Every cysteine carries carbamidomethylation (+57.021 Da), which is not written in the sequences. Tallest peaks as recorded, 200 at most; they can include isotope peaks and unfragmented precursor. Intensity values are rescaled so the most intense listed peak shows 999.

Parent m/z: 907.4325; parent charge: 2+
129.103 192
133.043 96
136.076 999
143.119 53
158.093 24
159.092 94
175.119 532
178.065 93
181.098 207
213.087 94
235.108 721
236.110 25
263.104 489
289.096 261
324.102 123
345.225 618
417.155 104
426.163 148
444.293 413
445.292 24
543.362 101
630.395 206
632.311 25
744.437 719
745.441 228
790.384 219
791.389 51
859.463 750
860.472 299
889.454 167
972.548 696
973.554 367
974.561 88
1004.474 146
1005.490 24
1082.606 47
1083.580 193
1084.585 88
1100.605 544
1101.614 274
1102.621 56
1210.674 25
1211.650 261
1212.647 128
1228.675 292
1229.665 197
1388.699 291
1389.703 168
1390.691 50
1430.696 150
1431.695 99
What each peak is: 133.043 is immonium C(cam) | 136.076 is immonium Y | 158.093 is y1-NH3 | 175.119 is y1 | 235.108 is a2 | 236.110 is a2 M+1 | 263.104 is b2 | 289.096 is internal-CQ | 324.102 is internal-YC | 345.225 is y3 | 417.155 is internal-CQQ | 426.163 is b3 | 444.293 is y4 | 445.292 is y4 M+1 | 543.362 is y5 | 630.395 is y6 | 744.437 is y7 | 745.441 is y7 M+1 | 859.463 is y8 | 860.472 is y8 M+1 | 972.548 is y9 | 973.554 is y9 M+1 | 974.561 is y9 M+2 | 1082.606 is y10-H2O | 1083.580 is y10-NH3 | 1084.585 is y10-NH3 M+1 | 1100.605 is y10 | 1101.614 is y10 M+1 | 1102.621 is y10 M+2 | 1211.650 is y11-NH3 | 1212.647 is y11-NH3 M+1 | 1228.675 is y11 | 1388.699 is y12 | 1389.703 is y12 M+1
Proposed peptide: DFYCQQLDNSVVGIR (secure, 99%)
PTMs: only the fixed ones; Theoretical neutral mass: 1812.8465 Da; Order taken from the database: D1-F2, G13-I14

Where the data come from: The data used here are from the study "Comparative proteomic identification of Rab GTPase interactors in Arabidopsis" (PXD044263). Sampled organism(s): Arabidopsis thaliana. Experimental condition: strain: Col-0; material: roots; treatment: naphthyl acetic acid; dose: 5 µM; time: 3 days after treatment (17 days growth); medium: 0.3x Murashige and Skoog, 1% sucrose, liquid; extract: anti-GFP co-immunoprecipitation of crosslinked microsomes. Proteins were cut into peptides with trypsin. The experiment used Q Exactive as its mass spectrometer.